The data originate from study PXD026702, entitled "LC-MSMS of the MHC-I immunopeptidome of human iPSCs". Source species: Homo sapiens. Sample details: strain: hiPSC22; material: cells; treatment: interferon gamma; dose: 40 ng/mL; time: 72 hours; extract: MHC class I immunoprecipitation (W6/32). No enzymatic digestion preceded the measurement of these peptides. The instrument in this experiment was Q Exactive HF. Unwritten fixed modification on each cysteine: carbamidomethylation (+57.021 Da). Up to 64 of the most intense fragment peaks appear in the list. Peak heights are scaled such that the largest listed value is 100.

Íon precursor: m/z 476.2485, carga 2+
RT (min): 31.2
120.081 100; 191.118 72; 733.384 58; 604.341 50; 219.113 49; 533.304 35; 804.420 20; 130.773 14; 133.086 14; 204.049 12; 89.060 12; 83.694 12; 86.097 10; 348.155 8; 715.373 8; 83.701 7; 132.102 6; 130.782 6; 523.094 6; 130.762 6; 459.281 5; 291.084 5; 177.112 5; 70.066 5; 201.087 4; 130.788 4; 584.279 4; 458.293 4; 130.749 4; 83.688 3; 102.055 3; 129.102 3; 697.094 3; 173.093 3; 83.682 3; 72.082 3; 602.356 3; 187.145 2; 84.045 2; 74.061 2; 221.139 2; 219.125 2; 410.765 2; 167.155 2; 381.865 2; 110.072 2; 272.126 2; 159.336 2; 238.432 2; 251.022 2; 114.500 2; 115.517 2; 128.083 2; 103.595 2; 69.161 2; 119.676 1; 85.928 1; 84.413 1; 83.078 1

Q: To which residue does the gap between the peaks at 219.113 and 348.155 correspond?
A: A gap of 129.042 fits glutamate (E), residue mass 129.043.

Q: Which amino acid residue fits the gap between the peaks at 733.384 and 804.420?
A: Gap: 71.036 | Match: alanine (A) | Residue mass: 71.037

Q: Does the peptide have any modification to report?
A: Negative.

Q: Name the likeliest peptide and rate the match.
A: FAEAGRSTL 99%

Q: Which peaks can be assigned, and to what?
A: 120.08 is imm. F, 191.12 is a2, 733.38 is y7, 604.34 is y6, 219.11 is b2, 533.30 is y5, 804.42 is y8, 86.10 is imm. L/I, 348.16 is b3, 715.37 is y7-18, 132.10 is y1, 201.09 is internal AE, 102.06 is imm. E, 173.09 is internal AE-28, 84.05 is imm. E-18, 74.06 is imm. T, 272.13 is internal AEA